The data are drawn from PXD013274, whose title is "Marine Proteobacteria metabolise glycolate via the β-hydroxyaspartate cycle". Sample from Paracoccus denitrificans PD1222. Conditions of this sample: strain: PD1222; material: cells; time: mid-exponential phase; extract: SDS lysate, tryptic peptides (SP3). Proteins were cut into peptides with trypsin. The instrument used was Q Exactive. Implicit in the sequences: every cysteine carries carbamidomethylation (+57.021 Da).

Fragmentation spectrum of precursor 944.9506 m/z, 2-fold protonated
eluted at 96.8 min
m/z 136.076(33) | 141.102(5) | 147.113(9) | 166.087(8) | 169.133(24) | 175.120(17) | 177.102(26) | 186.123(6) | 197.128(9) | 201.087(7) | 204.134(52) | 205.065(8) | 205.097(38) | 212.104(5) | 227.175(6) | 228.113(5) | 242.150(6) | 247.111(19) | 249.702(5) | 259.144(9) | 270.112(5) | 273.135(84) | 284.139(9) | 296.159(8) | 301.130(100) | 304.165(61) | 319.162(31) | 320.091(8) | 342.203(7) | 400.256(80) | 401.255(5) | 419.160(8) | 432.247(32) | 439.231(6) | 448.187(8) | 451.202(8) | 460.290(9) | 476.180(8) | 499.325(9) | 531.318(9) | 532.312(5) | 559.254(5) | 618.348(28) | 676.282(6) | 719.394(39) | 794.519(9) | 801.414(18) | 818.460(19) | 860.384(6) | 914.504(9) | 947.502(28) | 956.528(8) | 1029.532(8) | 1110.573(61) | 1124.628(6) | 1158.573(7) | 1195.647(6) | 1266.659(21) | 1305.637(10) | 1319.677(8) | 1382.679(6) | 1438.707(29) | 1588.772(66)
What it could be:
1. GFVM(+15.99)GDGVYEVTSVLDGK (confidence 0.99)
Mods: oxidation on M4
Calculated monoisotopic mass: 1887.8924 Da
Explained intensity: 48%
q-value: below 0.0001
Order not fixed by the main ion series: G1-F2, G5-D6, G7-V8
Fragment annotation:
m/z 136.076(33) Imm-Y | 141.102(5) ? | 147.113(9) y1 | 166.087(8) ? | 169.133(24) ? | 175.120(17) ? | 177.102(26) a2 | 186.123(6) y2-H2O | 197.128(9) ? | 201.087(7) ? | 204.134(52) y2 | 205.065(8) internal-M(+15.99)G | 205.097(38) b2 | 212.104(5) ? | 227.175(6) ? | 228.113(5) ? | 242.150(6) ? | 247.111(19) internal-VM(+15.99) | 249.702(5) ? | 259.144(9) ? | 270.112(5) ? | 273.135(84) ? | 284.139(9) ? | 296.159(8) ? | 301.130(100) ? | 304.165(61) b3 | 319.162(31) y3 | 320.091(8) internal-M(+15.99)GD | 342.203(7) ? | 400.256(80) ? | 401.255(5) ? | 419.160(8) internal-VM(+15.99)GD | 432.247(32) y4 | 439.231(6) ? | 448.187(8) ? | 451.202(8) b4 | 460.290(9) ? | 476.180(8) ? | 499.325(9) ? | 531.318(9) y5 | 532.312(5) ? | 559.254(5) b6-CH4SO | 618.348(28) y6 | 676.282(6) ? | 719.394(39) y7 | 794.519(9) ? | 801.414(18) ? | 818.460(19) y8 | 860.384(6) ? | 914.504(9) ? | 947.502(28) y9 | 956.528(8) ? | 1029.532(8) ? | 1110.573(61) y10 | 1124.628(6) ? | 1158.573(7) ? | 1195.647(6) ? | 1266.659(21) y12 | 1305.637(10) ? | 1319.677(8) ? | 1382.679(6) ? | 1438.707(29) y14 | 1588.772(66) ?
Likely co-fragmented peptide: EALADAGYSEDEYLLATDNPVVVPVGK/3 at m/z 945.81, with 201.087 (b2), 400.256 (y4), 499.325 (y5), 794.519 (y8), 1124.628 (y11)